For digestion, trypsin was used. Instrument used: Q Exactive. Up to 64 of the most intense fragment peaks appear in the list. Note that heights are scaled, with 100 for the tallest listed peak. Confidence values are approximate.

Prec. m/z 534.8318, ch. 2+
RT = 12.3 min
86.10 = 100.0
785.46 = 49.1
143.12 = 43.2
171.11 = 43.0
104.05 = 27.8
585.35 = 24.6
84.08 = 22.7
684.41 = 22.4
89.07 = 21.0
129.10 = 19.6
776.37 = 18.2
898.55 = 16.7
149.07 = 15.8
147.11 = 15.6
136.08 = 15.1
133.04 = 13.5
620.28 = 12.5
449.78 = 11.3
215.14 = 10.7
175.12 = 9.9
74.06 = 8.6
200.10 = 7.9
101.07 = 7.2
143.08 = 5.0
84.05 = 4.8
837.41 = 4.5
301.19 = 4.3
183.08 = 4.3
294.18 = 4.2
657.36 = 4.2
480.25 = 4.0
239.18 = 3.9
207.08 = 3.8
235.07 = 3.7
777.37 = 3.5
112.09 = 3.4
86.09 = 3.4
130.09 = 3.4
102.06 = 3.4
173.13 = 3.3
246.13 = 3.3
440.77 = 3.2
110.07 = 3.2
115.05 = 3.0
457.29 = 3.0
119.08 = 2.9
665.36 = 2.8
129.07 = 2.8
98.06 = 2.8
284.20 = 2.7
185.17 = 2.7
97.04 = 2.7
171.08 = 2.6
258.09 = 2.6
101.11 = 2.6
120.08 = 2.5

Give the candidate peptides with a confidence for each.
AVITVQRPGK
Reliability: 99%

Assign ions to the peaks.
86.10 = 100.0 [imm. L/I]
785.46 = 49.1 [y7]
143.12 = 43.2 [a2]
171.11 = 43.0 [b2]
104.05 = 27.8 [unassigned]
585.35 = 24.6 [y5]
84.08 = 22.7 [imm. K-NH3]
684.41 = 22.4 [y6]
89.07 = 21.0 [unassigned]
129.10 = 19.6 [y1-H2O]
776.37 = 18.2 [unassigned]
898.55 = 16.7 [y8]
149.07 = 15.8 [unassigned]
147.11 = 15.6 [y1]
136.08 = 15.1 [unassigned]
133.04 = 13.5 [unassigned]
620.28 = 12.5 [unassigned]
449.78 = 11.3 [y8²⁺]
215.14 = 10.7 [internal IT]
175.12 = 9.9 [unassigned]
74.06 = 8.6 [imm. T]
200.10 = 7.9 [unassigned]
101.07 = 7.2 [imm. Q]
143.08 = 5.0 [unassigned]
84.05 = 4.8 [imm. Q-NH3]
837.41 = 4.5 [unassigned]
301.19 = 4.3 [y3]
183.08 = 4.3 [unassigned]
294.18 = 4.2 [unassigned]
657.36 = 4.2 [unassigned]
480.25 = 4.0 [unassigned]
239.18 = 3.9 [unassigned]
207.08 = 3.8 [unassigned]
235.07 = 3.7 [unassigned]
777.37 = 3.5 [unassigned]
112.09 = 3.4 [imm. R-NH3]
86.09 = 3.4 [unassigned]
130.09 = 3.4 [y1-NH3]
102.06 = 3.4 [unassigned]
173.13 = 3.3 [unassigned]
246.13 = 3.3 [unassigned]
440.77 = 3.2 [y8-H2O²⁺]
110.07 = 3.2 [unassigned]
115.05 = 3.0 [unassigned]
457.29 = 3.0 [y4]
119.08 = 2.9 [unassigned]
665.36 = 2.8 [unassigned]
129.07 = 2.8 [unassigned]
98.06 = 2.8 [unassigned]
284.20 = 2.7 [b3]
185.17 = 2.7 [unassigned]
97.04 = 2.7 [unassigned]
171.08 = 2.6 [unassigned]
258.09 = 2.6 [unassigned]
101.11 = 2.6 [imm. K]
120.08 = 2.5 [unassigned]

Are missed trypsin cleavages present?
No site was missed.

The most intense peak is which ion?
It is imm. L/I at m/z 86.10: the immonium ion of leucine or isoleucine.

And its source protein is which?
Laminin subunit beta-1 (Lamb1, P02469), residues 627 to 636.